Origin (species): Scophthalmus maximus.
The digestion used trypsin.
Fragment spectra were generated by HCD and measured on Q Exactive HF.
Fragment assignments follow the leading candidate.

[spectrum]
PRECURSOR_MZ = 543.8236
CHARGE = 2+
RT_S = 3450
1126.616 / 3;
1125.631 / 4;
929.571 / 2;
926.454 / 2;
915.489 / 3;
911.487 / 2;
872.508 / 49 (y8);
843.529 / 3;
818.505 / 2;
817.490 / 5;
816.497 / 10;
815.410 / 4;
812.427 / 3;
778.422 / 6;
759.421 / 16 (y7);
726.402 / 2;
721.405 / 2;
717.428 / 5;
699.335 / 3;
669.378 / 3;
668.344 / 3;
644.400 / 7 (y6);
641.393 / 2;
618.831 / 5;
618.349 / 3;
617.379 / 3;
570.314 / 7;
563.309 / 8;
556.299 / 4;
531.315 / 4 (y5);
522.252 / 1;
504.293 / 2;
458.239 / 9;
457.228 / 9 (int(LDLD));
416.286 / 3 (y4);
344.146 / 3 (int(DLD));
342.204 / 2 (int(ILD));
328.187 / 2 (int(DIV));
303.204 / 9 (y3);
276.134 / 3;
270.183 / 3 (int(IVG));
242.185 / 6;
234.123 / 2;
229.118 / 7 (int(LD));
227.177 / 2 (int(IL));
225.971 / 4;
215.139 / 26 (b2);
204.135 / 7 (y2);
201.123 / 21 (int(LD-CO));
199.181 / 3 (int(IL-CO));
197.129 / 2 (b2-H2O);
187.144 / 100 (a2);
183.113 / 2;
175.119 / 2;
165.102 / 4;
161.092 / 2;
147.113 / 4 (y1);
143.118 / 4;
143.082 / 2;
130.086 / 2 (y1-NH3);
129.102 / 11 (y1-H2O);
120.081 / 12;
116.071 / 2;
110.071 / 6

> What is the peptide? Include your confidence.
TILDLDIVGK (confidence 0.99)

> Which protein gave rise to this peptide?
Apolipoprotein Bb, tandem duplicate 1 (apobb.1, A0A8D3B725), residues 2179 to 2188; it is shared, with other genes numbering 1.

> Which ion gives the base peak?
Ion: a2. m/z: 187.144. Corresponds to the first 2 residues (TI), charge 1+, minus CO.